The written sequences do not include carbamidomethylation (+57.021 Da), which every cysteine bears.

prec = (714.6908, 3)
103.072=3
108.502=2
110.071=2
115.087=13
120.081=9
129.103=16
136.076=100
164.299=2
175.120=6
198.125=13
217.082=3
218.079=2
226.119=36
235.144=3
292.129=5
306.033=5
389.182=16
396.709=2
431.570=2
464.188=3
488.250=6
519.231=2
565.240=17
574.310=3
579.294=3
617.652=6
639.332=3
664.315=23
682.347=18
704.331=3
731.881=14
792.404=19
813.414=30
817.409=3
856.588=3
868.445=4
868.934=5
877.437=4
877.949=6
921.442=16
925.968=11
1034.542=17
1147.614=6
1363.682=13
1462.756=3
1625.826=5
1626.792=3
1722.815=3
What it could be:
- AGYPQYVSEILEKVTCER (0.99)
Mods: only the fixed ones
Calculated mass: 2141.0463 Da
Mass error: +2.0 ppm
Bond coverage: 13 of 17
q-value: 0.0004
Neutral mass: 2141.051 Da
Order taken from the database: A1-Y3, S8-E9, C16-E17
Marked peaks: 136.076 imm(Y), 175.120 y1, 198.125 PQ-CO internal, 217.082 SE internal, 226.119 PQ internal, 292.129 b3, 389.182 b4, 396.709 y6++, 464.188 y3, 488.250 PQYV internal, 565.240 y4, 574.310 y9++, 617.652 y15+++, 664.315 y5, 682.347 y11++, 731.881 y12++, 792.404 y6, 813.414 y13++, 868.445 y14-H2O++, 868.934 y14-NH3++, 877.437 y14++, 921.442 y7, 925.968 y15++, 1034.542 y8, 1147.614 y9, 1363.682 y11, 1462.756 y12, 1625.826 y13

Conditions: Taxon: Homo sapiens. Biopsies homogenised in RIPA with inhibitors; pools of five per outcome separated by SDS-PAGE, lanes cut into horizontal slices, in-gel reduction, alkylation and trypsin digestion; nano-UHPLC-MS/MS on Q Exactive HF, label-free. Protease for the digest: trypsin. Acquisition was done on Q Exactive HF.